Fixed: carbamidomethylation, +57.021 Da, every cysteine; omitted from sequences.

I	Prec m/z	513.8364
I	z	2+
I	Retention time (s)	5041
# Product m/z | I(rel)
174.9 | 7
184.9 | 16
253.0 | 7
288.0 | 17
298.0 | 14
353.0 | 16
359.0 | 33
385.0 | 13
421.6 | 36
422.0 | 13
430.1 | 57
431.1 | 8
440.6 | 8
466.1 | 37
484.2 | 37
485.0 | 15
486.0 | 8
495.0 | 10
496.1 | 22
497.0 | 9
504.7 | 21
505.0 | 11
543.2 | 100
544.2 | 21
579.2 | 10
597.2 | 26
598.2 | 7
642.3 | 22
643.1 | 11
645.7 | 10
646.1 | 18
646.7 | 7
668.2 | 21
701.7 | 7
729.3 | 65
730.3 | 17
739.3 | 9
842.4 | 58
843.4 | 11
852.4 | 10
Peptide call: LAISVLAALR
P(correct): 99%
Molecular formula: C47H87N13O12
Monoisotopic mass: 1025.6597 Da
Error: -1.4 ppm
Bond coverage: 8 of 9
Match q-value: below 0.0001
Neutral mass: 1025.658 Da
Order not shown by the fragments: L1-A2
Peak identities: 174.9 is y1, 184.9 is b2, 288.0 is y2, 298.0 is b3, 359.0 is y3, 385.0 is b4, 421.6 is y8 2+, 430.1 is y4, 431.1 is y4 13C, 466.1 is b5-H2O, 484.2 is b5, 485.0 is b5 13C, 504.7 is prec-H2O 2+, 543.2 is y5, 544.2 is y5 13C, 579.2 is b6-H2O, 597.2 is b6, 598.2 is b6 13C, 642.3 is y6, 643.1 is y6 13C, 668.2 is b7, 729.3 is y7, 730.3 is y7 13C, 739.3 is b8, 842.4 is y8, 843.4 is y8 13C, 852.4 is b9

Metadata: Sample source (organism): Rhizobium cf. leguminosarum. Sample conditions: material: whole cell lysate; treatment: sulfoquinovose. Protein digestion was performed with trypsin. The fragmentation method was CID, and the measurements were made on LTQ Orbitrap Elite. The fragment scans are low resolution (about ±0.5 m/z).